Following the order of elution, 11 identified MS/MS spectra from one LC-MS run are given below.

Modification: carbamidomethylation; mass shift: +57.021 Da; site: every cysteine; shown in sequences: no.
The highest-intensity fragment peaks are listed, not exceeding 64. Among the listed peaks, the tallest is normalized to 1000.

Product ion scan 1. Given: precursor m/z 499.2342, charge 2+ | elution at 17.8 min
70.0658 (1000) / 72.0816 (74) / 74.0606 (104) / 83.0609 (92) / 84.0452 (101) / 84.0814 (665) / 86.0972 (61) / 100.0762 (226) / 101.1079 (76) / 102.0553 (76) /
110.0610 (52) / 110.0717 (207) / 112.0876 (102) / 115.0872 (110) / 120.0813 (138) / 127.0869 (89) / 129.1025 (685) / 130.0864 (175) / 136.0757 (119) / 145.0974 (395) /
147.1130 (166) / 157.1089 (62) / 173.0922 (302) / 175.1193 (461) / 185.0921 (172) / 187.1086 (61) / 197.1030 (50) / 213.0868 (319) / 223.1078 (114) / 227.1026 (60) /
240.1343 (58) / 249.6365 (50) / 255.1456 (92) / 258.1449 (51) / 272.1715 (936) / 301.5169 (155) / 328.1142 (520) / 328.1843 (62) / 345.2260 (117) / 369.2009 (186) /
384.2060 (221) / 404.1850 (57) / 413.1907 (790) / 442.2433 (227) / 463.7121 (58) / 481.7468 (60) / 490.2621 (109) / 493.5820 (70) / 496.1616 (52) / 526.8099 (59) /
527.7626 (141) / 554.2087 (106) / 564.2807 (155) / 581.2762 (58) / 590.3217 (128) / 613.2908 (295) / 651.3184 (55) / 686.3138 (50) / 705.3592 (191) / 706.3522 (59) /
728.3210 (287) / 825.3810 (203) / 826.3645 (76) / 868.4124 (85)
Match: ATPDDPEPR
Conf.: confident
Peak labels:
* 70.0658 = immonium P
* 74.0606 = immonium T
* 84.0452 = immonium E-H2O
* 102.0553 = immonium E
* 112.0876 = immonium R-NH3
* 145.0974 = a2+
* 157.1089 = y1-H2O+
* 173.0922 = b2+
* 175.1193 = y1+
* 185.0921 = internal PD-CO
* 213.0868 = internal PD
* 227.1026 = internal PE
* 249.6365 = y4++
* 255.1456 = y2-NH3+
* 272.1715 = y2+
* 328.1142 = internal PDD
* 404.1850 = y7-H2O++
* 413.1907 = y7++
* 463.7121 = y8++
* 554.2087 = internal PDDPE
* 613.2908 = y5+
* 728.3210 = y6+
* 825.3810 = y7+

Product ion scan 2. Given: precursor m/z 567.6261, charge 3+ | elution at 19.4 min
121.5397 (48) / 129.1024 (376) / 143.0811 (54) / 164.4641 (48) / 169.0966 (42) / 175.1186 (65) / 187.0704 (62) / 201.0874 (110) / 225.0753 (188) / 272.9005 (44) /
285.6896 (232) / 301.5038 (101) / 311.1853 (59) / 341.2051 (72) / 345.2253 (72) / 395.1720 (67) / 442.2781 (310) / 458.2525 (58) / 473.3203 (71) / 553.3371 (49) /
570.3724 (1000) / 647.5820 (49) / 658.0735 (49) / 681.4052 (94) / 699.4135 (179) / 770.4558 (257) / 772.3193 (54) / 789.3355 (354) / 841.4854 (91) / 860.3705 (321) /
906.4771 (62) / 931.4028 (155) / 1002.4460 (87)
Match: KANSDSADAAAEPGRLK
Conf.: fairly confident
Peak labels:
* 129.1024 = y1-H2O+
* 143.0811 = internal AA
* 187.0704 = internal AD
* 201.0874 = internal AE
* 285.6896 = y5++
* 341.2051 = y6-H2O++
* 395.1720 = b8++
* 473.3203 = y4+
* 553.3371 = y5-NH3+
* 570.3724 = y5+
* 681.4052 = y6-H2O+
* 699.4135 = y6+
* 770.4558 = y7+
* 772.3193 = b8-NH3+
* 789.3355 = b8+
* 841.4854 = y8+
* 860.3705 = b9+
* 931.4028 = b10+
* 1002.4460 = b11+

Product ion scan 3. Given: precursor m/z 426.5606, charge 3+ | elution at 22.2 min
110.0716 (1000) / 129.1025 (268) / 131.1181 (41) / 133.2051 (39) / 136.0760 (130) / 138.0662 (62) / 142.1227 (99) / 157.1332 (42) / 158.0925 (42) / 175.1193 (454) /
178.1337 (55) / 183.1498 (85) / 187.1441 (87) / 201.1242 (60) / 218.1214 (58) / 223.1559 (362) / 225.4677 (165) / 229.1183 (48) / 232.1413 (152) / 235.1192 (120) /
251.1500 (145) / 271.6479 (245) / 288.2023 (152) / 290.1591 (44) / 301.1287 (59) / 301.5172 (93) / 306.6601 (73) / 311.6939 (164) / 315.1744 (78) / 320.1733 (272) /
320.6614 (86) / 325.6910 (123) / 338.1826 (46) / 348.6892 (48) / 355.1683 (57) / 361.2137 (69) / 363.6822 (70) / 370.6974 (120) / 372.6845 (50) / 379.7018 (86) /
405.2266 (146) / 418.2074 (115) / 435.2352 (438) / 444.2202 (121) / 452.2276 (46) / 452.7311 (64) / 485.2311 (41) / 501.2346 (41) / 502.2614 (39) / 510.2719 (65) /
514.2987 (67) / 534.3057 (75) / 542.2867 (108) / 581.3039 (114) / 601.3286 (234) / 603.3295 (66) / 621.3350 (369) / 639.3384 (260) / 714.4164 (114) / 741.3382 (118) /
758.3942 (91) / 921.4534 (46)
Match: KVEYHSVPYR
Conf.: confident
Peak labels:
* 110.0716 = immonium H
* 136.0760 = immonium Y
* 158.0925 = y1-NH3+
* 175.1193 = y1+
* 201.1242 = internal VE-CO
* 218.1214 = y3++
* 229.1183 = internal VE
* 301.1287 = internal YH
* 320.1733 = y2-H2O+
* 320.6614 = b5-NH3++
* 338.1826 = y2+
* 363.6822 = b6-H2O++
* 370.6974 = y6-H2O++
* 372.6845 = b6++
* 379.7018 = y6++
* 418.2074 = y3-NH3+
* 435.2352 = y3+
* 452.2276 = y7-H2O++
* 502.2614 = b4-H2O+
* 534.3057 = y4+
* 603.3295 = y5-H2O+
* 621.3350 = y5+
* 639.3384 = precursor++
* 758.3942 = y6+
* 921.4534 = y7+

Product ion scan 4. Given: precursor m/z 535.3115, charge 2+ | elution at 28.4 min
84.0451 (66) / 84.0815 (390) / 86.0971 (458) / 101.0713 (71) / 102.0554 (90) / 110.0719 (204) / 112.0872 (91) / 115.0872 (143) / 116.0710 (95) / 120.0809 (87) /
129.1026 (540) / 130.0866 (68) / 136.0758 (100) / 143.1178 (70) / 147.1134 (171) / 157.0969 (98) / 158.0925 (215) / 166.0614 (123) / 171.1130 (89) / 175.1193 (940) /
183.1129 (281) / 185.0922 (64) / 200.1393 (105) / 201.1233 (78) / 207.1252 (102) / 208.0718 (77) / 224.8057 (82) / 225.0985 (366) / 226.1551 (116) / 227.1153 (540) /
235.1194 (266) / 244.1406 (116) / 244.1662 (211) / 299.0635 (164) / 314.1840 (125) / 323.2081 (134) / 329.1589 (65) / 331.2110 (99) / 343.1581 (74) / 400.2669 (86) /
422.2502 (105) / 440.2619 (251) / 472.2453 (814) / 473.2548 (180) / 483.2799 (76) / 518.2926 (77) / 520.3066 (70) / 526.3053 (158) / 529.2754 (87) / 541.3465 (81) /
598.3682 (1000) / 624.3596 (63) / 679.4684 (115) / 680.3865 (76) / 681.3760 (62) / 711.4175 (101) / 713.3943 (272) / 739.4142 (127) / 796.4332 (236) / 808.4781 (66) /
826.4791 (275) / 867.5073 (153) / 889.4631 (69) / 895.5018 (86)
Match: SRLDGPIGVR
Conf.: confident
Peak labels:
* 86.0971 = immonium L/I
* 112.0872 = immonium R-NH3
* 129.1026 = internal GV-CO
* 143.1178 = internal IG-CO
* 157.0969 = internal GV
* 158.0925 = y1-NH3+
* 171.1130 = internal IG
* 175.1193 = y1+
* 227.1153 = b2-NH3+
* 244.1406 = b2+
* 314.1840 = y3-NH3+
* 331.2110 = y3+
* 483.2799 = y9-NH3++
* 526.3053 = precursor-H2O++
* 529.2754 = b5+
* 541.3465 = y5+
* 598.3682 = y6+
* 711.4175 = a7+
* 713.3943 = y7+
* 739.4142 = b7+
* 796.4332 = b8+
* 826.4791 = y8+
* 867.5073 = a9+
* 895.5018 = b9+

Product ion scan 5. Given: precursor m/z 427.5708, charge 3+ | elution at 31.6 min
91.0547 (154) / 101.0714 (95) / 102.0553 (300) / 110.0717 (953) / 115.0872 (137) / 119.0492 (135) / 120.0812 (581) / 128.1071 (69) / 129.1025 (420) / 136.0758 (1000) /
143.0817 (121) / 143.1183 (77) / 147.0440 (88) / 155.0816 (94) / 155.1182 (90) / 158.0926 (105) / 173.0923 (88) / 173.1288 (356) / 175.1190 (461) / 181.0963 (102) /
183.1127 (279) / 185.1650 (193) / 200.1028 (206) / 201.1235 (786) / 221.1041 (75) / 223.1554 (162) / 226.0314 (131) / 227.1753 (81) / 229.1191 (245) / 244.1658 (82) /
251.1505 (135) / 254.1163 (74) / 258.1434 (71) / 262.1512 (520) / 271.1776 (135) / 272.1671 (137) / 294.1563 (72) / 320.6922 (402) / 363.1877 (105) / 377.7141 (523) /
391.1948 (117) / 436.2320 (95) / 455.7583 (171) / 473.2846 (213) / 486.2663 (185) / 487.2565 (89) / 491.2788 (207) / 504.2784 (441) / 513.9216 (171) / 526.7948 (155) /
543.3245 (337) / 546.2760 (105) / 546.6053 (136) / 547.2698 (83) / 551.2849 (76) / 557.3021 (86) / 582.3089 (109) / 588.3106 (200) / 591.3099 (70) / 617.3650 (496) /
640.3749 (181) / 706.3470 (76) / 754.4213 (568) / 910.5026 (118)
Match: VEAAGVHIIESR
Conf.: confident
Peak labels:
* 102.0553 = immonium E
* 110.0717 = immonium H
* 115.0872 = internal AA-CO
* 143.0817 = internal AA
* 158.0926 = y1-NH3+
* 175.1190 = y1+
* 200.1028 = internal AAG
* 201.1235 = a2+
* 223.1554 = internal HI-CO
* 227.1753 = internal II
* 229.1191 = b2+
* 251.1505 = internal HI
* 262.1512 = y2+
* 294.1563 = internal GVH
* 377.7141 = y6++
* 391.1948 = y3+
* 455.7583 = y8++
* 486.2663 = y4-H2O+
* 487.2565 = y4-NH3+
* 491.2788 = y9++
* 504.2784 = y4+
* 526.7948 = y10++
* 582.3089 = y11-H2O++
* 591.3099 = y11++
* 617.3650 = y5+
* 754.4213 = y6+
* 910.5026 = y8+

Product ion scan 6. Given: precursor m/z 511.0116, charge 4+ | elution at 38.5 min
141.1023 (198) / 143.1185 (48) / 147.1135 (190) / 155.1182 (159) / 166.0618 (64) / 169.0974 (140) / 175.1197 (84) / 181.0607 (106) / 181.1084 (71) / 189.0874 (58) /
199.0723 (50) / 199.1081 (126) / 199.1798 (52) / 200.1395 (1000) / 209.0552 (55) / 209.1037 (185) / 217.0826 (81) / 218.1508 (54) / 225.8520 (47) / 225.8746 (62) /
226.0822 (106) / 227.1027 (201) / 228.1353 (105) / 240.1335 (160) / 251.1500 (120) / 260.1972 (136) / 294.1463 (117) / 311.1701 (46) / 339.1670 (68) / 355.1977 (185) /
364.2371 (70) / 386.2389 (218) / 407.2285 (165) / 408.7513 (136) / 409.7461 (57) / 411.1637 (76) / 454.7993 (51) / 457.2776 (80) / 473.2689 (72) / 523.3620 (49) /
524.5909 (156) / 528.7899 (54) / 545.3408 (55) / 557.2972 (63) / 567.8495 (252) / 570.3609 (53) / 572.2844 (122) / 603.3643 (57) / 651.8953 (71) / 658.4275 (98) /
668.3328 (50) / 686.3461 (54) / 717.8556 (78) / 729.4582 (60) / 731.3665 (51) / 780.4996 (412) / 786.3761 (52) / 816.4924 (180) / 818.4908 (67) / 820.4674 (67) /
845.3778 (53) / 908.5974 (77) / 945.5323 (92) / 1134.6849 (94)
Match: ENLIHASDSEESAIRELK
Conf.: confident
Peak labels:
* 147.1135 = y1+
* 226.0822 = b2-H2O+
* 260.1972 = y2+
* 339.1670 = b3-H2O+
* 408.7513 = y7++
* 411.1637 = internal HASD
* 473.2689 = y8++
* 524.5909 = y14+++
* 528.7899 = y9-H2O++
* 545.3408 = y4+
* 658.4275 = y5+
* 717.8556 = y13++
* 729.4582 = y6+
* 786.3761 = y14++
* 816.4924 = y7+
* 945.5323 = y8+

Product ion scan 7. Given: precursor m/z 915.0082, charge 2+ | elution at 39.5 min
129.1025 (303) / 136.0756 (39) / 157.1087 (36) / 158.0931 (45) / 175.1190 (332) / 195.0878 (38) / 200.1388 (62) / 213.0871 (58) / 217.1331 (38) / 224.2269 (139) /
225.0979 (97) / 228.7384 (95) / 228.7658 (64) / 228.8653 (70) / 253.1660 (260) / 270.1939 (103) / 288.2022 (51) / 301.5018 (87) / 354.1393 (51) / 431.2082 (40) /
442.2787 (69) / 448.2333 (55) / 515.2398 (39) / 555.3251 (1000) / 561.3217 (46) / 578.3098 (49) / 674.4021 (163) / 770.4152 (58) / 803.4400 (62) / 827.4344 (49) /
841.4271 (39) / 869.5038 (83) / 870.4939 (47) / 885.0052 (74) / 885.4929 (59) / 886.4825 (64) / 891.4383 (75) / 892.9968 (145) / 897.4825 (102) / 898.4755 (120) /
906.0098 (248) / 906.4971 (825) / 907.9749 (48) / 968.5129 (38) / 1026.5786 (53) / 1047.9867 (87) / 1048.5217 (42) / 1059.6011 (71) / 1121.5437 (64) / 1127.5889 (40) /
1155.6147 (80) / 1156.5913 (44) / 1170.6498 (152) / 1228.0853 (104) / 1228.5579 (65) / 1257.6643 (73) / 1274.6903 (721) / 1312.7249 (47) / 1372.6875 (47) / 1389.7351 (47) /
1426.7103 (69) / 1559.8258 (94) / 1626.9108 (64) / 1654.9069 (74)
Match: LRVADNTGAKEILCIR
Conf.: confident
Peak labels:
* 157.1087 = y1-H2O+
* 158.0931 = y1-NH3+
* 175.1190 = y1+
* 200.1388 = internal AK
* 253.1660 = b2-NH3+
* 270.1939 = b2+
* 288.2022 = y2+
* 431.2082 = y3-NH3+
* 448.2333 = y3+
* 555.3251 = b5+
* 561.3217 = y4+
* 578.3098 = b11++
* 674.4021 = y5+
* 770.4152 = b7+
* 803.4400 = y6+
* 827.4344 = b8+
* 898.4755 = b9+
* 906.0098 = precursor-H2O++
* 906.4971 = precursor-NH3++
* 1026.5786 = b10+
* 1059.6011 = y9+
* 1155.6147 = b11+
* 1257.6643 = y11-NH3+
* 1274.6903 = y11+
* 1372.6875 = y12-NH3+
* 1559.8258 = y14+
* 1626.9108 = a15+
* 1654.9069 = b15+

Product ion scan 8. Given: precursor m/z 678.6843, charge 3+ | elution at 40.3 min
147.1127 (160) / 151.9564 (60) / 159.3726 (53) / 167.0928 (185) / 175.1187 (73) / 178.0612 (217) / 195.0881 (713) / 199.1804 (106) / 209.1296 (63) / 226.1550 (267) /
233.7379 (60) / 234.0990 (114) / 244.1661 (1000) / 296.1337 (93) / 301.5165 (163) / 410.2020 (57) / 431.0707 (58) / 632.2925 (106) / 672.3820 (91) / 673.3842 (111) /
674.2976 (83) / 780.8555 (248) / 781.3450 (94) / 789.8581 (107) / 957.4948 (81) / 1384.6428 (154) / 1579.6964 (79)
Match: GHTEVYRGAEYTVDLVPK
Conf.: fairly confident
Peak labels:
* 147.1127 = y1+
* 167.0928 = a2+
* 195.0881 = b2+
* 226.1550 = y2-H2O+
* 244.1661 = y2+
* 296.1337 = b3+
* 632.2925 = b11++
* 674.2976 = b12-NH3++
* 780.8555 = b14-H2O++
* 781.3450 = b14-NH3++
* 789.8581 = b14++

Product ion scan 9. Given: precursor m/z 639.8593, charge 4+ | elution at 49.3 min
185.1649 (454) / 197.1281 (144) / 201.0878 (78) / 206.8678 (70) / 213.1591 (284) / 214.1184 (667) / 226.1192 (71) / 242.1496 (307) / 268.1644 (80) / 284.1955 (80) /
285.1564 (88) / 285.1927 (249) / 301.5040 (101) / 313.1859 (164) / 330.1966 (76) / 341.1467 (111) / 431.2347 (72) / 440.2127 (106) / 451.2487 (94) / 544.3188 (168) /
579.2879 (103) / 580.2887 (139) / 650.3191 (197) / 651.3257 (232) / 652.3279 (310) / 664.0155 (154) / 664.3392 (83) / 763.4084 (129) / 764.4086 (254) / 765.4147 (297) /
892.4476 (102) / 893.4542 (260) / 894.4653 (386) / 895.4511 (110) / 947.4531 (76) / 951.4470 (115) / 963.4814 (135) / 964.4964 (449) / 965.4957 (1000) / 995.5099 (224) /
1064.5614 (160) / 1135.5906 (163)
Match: VLAAVLPQDVKLETKEYDLGAQR
Conf.: fairly confident
Peak labels:
* 185.1649 = a2+
* 213.1591 = b2+
* 284.1955 = b3+
* 431.2347 = y4+
* 544.3188 = y5+
* 664.0155 = y17+++
* 951.4470 = y8+
* 995.5099 = y17++
Likely also present: AAAVAELAEQFR/2 at m/z 638.34, with b3+ 214.1184, b4+ 313.1859, y4+ 579.2879, y5+ 650.3191, y6+ 763.4084, y7+ 892.4476, y8+ 963.4814

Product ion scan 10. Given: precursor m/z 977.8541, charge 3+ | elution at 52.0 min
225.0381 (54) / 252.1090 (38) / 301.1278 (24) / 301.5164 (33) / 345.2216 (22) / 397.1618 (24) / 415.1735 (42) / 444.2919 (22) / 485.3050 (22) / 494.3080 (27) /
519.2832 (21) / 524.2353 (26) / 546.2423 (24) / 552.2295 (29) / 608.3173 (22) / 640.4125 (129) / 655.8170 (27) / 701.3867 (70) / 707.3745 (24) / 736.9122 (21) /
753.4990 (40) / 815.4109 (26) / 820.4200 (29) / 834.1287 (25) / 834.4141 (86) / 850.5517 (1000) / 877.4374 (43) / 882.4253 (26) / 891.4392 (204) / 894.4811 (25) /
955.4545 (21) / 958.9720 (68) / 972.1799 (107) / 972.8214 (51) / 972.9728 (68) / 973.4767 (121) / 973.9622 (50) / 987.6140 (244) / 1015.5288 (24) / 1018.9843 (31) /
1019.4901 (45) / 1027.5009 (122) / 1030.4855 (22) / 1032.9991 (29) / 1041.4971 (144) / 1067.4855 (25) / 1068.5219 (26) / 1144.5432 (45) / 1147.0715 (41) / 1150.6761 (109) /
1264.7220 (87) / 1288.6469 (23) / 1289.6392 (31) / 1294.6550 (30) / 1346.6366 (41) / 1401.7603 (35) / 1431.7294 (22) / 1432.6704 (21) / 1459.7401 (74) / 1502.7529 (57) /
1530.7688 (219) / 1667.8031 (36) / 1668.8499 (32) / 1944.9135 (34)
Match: SSEELIRAEETTLAHNYHPLPVVVAR
Conf.: confident
Peak labels:
* 252.1090 = internal HN
* 301.1278 = internal YH
* 345.2216 = y3+
* 415.1735 = internal HNY
* 444.2919 = y4+
* 494.3080 = y9++
* 546.2423 = b5+
* 552.2295 = internal HNYH
* 640.4125 = y6+
* 701.3867 = y12++
* 736.9122 = y13++
* 753.4990 = y7+
* 815.4109 = b7+
* 834.4141 = b15++
* 850.5517 = y8+
* 882.4253 = b16-H2O++
* 891.4392 = b16++
* 972.1799 = precursor-NH3+++
* 972.9728 = b17++
* 973.4767 = b17++ isotope
* 987.6140 = y9+
* 1032.9991 = b18-NH3++
* 1041.4971 = b18++
* 1144.5432 = b10+
* 1150.6761 = y10+
* 1264.7220 = y11+
* 1346.6366 = b12+
* 1401.7603 = y12+
* 1431.7294 = a13+
* 1459.7401 = b13+
* 1530.7688 = b14+
* 1667.8031 = b15+
* 1944.9135 = b17+

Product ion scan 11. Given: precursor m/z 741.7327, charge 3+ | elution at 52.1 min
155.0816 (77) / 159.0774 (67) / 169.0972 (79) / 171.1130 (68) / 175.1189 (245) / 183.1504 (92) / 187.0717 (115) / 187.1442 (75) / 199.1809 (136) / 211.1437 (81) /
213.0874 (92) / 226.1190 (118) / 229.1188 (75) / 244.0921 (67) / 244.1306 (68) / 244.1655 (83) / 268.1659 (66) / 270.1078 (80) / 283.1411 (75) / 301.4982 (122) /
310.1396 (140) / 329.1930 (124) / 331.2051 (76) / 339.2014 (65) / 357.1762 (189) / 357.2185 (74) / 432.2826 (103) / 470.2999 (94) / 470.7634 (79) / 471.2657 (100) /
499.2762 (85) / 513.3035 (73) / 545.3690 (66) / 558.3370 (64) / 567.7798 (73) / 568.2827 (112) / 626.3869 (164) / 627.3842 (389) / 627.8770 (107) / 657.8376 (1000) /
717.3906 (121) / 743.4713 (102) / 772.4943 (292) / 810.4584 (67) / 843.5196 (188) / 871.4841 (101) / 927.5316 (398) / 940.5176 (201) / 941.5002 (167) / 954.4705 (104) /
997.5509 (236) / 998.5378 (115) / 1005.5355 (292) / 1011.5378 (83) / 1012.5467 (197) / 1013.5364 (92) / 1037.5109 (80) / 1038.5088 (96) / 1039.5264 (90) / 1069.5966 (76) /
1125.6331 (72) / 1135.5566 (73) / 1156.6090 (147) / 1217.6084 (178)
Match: DKIIGVYSANDGM[Oxidation]AGGIITALK
Conf.: fairly confident
Peak labels:
* 226.1190 = b2-H2O+
* 244.1306 = b2+
* 339.2014 = b3-H2O+
* 357.2185 = b3+
* 432.2826 = y4+
* 470.2999 = b4+
* 545.3690 = y5+
* 626.3869 = b6+
* 772.4943 = y8+

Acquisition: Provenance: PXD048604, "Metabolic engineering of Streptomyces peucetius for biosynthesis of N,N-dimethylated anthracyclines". Organism(s): Streptomyces peucetius subsp. caesius. Digestion enzyme: trypsin. Fragmentation: HCD; instrument: Q Exactive HF.